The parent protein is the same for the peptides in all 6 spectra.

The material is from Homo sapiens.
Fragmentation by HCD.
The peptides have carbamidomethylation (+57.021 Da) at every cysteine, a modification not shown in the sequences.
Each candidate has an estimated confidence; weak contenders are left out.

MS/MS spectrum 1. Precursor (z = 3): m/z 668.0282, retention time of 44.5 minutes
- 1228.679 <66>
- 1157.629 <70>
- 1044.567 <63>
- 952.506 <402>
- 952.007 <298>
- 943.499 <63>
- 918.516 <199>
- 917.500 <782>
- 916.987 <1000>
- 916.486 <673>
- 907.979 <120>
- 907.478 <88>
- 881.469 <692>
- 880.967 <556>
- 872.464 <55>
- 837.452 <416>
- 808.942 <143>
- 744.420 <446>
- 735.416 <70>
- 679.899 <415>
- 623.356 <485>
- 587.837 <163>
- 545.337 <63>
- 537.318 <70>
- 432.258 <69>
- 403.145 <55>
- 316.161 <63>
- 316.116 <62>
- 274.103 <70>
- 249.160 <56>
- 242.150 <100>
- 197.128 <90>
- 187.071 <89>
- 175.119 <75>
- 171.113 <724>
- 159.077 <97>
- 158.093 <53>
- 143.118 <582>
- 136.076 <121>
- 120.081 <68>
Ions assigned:
y1	175.12
y4	432.26
y5	545.34
y9²⁺	537.32
y10²⁺	587.84
y11²⁺	623.36
y12²⁺	679.90
y13²⁺	744.42
y14²⁺	808.94
y15²⁺	837.45
y16²⁺	880.97
y17²⁺	916.49
y18²⁺	952.01
b2	171.11
b3	242.15
y1-NH3	158.09
y3-NH3	316.16
y11-NH3	1228.68
y13-H2O²⁺	735.42
y17-H2O²⁺	907.48
y17-NH3²⁺	907.98
y18-NH3²⁺	943.50
a2	143.12
int AS	159.08
int GE	187.07
int SGE	274.10
int GEE	316.12
int SGEE	403.15
immonium F	120.08
y16²⁺+i	881.47
y17²⁺+i	916.99
y18²⁺+i	952.51
Peptide: VAASGEEIATRPFQLVTGR
Match probability: 99%

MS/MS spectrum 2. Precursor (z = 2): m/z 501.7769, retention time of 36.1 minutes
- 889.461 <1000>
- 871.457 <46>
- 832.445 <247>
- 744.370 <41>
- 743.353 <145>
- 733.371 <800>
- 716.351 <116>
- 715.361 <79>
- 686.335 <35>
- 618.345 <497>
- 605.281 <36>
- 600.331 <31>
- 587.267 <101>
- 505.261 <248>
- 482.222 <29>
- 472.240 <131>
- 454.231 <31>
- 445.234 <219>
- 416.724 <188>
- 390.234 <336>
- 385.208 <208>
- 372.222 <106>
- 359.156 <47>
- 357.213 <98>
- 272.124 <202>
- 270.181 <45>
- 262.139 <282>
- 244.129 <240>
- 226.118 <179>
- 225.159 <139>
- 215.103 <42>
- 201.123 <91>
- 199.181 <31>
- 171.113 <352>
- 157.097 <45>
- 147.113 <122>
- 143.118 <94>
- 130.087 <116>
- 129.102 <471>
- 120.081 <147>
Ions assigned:
y1	147.11
y2	262.14
y3	390.23
y4	505.26
y5	618.35
y6	733.37
y7	832.45
y7²⁺	416.72
y8	889.46
y8²⁺	445.23
b2	171.11
b3	270.18
b4	385.21
y1-H2O	129.10
y1-NH3	130.09
y2-H2O	244.13
y3-H2O	372.22
y5-H2O	600.33
y6-H2O	715.36
y6-NH3	716.35
y8-H2O	871.46
a2	143.12
a4	357.21
int GV	157.10
int VD	215.10
int GVD	272.12
int N(deam)KD	359.16
int DIN(deam)K	472.24
Peptide: IGVDIN(deam)KDK
Match probability: 99%

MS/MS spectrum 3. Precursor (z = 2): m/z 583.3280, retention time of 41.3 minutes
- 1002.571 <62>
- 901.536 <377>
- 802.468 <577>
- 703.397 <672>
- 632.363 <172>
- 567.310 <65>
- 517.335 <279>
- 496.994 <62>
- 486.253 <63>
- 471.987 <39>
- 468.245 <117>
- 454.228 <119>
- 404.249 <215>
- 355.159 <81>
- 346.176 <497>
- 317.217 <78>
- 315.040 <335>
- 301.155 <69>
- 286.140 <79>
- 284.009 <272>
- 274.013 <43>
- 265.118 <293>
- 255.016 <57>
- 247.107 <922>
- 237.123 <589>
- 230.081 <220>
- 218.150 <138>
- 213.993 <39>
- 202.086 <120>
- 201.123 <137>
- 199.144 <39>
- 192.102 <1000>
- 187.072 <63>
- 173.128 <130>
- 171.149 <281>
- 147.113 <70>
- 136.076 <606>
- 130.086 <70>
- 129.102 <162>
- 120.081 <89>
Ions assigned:
y1	147.11
y2	218.15
y3	317.22
y4	404.25
y5	517.34
y6	632.36
y7	703.40
y8	802.47
y9	901.54
y10	1002.57
b2	265.12
y1-H2O	129.10
y1-NH3	130.09
y2-NH3	201.12
b2-H2O	247.11
b3-H2O	346.18
a2	237.12
int VV-CO	171.15
int AD	187.07
int VV	199.14
int VAD	286.14
immonium Y	136.08
Peptide: YTVVADISVAK
Match probability: 99%

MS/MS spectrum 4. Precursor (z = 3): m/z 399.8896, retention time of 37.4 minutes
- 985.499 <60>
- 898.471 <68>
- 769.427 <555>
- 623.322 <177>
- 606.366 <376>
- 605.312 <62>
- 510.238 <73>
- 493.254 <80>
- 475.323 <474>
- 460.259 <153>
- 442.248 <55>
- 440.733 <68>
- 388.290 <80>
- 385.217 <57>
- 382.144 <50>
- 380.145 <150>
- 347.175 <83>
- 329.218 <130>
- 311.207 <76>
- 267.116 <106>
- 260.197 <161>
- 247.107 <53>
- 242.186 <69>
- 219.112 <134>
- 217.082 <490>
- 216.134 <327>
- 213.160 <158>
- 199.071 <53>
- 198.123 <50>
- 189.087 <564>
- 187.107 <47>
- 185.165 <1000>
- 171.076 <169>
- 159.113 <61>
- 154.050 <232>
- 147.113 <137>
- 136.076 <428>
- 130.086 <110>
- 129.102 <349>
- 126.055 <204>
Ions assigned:
y2	260.20
y3	388.29
y4	475.32
y5	606.37
y6	769.43
y6²⁺	385.22
y7	898.47
y8	985.50
y8²⁺	493.25
b2	213.16
y2-H2O	242.19
y7-H2O²⁺	440.73
a2	185.17
int VS-CO	159.11
int VS	187.11
int SE-CO	189.09
int SK-H2O	198.12
int SE-H2O	199.07
int SK	216.13
int SE	217.08
int MSK	347.18
int SEY	380.15
int YMS	382.14
int YMSK	510.24
immonium Y	136.08
Peptide: LVSEYMSKKI
Match probability: 99%

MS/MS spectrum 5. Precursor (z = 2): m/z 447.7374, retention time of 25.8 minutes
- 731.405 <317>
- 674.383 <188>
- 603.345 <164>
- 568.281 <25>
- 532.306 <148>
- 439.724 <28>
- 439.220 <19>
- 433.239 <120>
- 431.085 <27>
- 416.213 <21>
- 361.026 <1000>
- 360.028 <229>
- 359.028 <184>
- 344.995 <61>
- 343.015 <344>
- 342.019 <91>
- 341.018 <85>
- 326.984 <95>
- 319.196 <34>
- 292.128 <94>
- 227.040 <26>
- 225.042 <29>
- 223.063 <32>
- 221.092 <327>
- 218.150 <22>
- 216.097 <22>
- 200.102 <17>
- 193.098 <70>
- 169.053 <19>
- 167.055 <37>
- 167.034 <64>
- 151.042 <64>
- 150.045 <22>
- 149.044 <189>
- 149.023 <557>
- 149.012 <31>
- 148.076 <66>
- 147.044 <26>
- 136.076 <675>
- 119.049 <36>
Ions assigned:
y2	218.15
y3	319.20
y4	433.24
y5	532.31
y6	603.35
y7	674.38
y8	731.41
b2	221.09
b3	292.13
y4-NH3	416.21
a2	193.10
parent-NH3²⁺	439.22
int GAA	200.10
immonium Y	136.08
Peptide: YGAAVNTAK
Match probability: 99%

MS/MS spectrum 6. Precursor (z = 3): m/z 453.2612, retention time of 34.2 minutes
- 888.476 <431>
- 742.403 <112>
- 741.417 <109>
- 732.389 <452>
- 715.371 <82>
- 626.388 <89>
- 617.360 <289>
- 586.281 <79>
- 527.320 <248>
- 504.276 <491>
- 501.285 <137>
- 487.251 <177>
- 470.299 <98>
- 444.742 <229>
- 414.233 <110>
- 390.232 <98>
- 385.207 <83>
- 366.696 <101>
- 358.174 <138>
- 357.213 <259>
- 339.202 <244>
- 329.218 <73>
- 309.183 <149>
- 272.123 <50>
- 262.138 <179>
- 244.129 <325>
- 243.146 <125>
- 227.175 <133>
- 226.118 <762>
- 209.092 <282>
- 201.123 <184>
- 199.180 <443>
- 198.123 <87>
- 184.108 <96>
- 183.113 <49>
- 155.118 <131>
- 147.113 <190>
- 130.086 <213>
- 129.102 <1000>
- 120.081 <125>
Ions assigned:
y1	147.11
y2	262.14
y3	390.23
y4	504.28
y5	617.36
y5²⁺	309.18
y6	732.39
y6²⁺	366.70
y8	888.48
y8²⁺	444.74
y9²⁺	501.29
b5	527.32
b6	626.39
b7	741.42
y1-H2O	129.10
y1-NH3	130.09
y2-H2O	244.13
y4-NH3	487.25
y6-NH3	715.37
int II-CO	199.18
int II	227.18
int NK	243.15
int GVD	272.12
int IGVD	385.21
Peptide: SRIIGVDINKDK
Match probability: 90%

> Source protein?
Alcohol dehydrogenase class-3 (ADH5, P11766).

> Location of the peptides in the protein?
YTVVADISVAK (149-159), YGAAVNTAK (180-188), SRIIGVDINKDK (217-228), IGVDINKDK (220-228), VAASGEEIATRPFQLVTGR (294-312), LVSEYMSKKI (331-340).

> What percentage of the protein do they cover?
61 of its 374 residues (16%).